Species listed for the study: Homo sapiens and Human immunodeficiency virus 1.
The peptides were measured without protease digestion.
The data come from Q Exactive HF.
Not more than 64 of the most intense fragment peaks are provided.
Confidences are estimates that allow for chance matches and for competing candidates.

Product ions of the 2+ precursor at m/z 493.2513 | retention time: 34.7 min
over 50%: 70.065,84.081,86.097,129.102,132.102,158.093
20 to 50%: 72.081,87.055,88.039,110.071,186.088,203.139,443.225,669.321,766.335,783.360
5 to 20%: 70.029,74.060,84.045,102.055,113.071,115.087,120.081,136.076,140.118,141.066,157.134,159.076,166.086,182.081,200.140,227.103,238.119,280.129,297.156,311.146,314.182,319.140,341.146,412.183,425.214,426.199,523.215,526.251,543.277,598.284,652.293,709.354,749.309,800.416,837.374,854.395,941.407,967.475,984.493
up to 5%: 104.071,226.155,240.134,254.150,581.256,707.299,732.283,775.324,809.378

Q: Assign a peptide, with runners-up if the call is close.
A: NAKEPENAL [99%]

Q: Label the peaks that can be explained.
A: 70.07 immonium P, 84.05 immonium E-18, 84.08 immonium K-17, 86.10 immonium L/I, 87.06 a1, 102.06 immonium E, 132.10 y1, 158.09 a2, 186.09 b2, 200.14 int AK, 203.14 y2, 227.10 int EP, 297.16 b3-17, 314.18 b3, 341.15 int PEN, 412.18 int PENA, 425.21 b4-18, 426.20 b4-17, 443.23 b4, 526.25 y5-17, 543.28 y5, 652.29 b6-17, 669.32 b6, 766.34 b7-17, 783.36 b7, 800.42 y7, 837.37 b8-17, 854.40 b8

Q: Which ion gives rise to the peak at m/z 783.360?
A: Peak at m/z 783.360, assigned b7: the first 7 residues (NAKEPEN), charge 1+.

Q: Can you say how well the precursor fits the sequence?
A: With a calculated m/z of 493.2511, the error comes to +0.4 ppm.

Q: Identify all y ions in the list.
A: y1, y2, y5 and y7.

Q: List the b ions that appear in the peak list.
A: b2, b3, b4, b6, b7 and b8.